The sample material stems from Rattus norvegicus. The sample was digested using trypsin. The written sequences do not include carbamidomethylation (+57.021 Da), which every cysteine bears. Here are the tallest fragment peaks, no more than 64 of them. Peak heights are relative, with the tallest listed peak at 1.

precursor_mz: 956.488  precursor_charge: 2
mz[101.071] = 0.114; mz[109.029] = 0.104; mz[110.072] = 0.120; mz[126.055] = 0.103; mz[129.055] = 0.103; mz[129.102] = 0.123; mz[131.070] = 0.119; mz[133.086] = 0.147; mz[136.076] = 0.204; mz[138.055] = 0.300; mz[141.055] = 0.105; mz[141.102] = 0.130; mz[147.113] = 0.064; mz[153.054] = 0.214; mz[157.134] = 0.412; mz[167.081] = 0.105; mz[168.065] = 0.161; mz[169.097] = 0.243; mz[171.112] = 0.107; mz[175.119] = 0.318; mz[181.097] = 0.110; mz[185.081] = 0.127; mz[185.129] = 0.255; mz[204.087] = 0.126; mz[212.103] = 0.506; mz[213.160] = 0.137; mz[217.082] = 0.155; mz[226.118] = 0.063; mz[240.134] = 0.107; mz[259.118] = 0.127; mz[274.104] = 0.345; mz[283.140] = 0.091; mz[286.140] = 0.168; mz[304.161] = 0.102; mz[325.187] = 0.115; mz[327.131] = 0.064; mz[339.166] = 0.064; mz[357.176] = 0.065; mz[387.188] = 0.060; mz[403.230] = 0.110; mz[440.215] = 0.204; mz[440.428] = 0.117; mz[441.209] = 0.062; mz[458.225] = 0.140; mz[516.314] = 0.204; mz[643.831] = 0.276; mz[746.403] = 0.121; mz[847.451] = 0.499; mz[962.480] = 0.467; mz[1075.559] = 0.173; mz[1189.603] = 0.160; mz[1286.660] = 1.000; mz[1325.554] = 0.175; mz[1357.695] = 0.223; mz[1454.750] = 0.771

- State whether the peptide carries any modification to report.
  No modification to report.

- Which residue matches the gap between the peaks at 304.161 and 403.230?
  The two peaks differ by 99.069; this matches valine (V), residue mass 99.068.

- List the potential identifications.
  ALGDTPAPNIDTTELVER (prob. 0.99)

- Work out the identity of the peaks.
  {"int(PA-CO)": 141.102, "a2": 157.134, "int(PA)": 169.097, "int(LG)": 171.112, "y1": 175.119, "b2": 185.129, "int(PN)": 212.103, "int(LV)": 213.160, "int(DT)": 217.082, "int(GDT)": 274.104, "int(APN)": 283.140, "int(LGD)": 286.140, "y2": 304.161, "int(PNI)": 325.187, "b4-H2O": 339.166, "b4": 357.176, "int(LGDT)": 387.188, "y3": 403.230, "b5-H2O": 440.215, "b5": 458.225, "y4": 516.314, "y11++": 643.831, "y6": 746.403, "y7": 847.451, "y8": 962.480, "y9": 1075.559, "y10": 1189.603, "y11": 1286.660, "y12": 1357.695, "y13": 1454.750}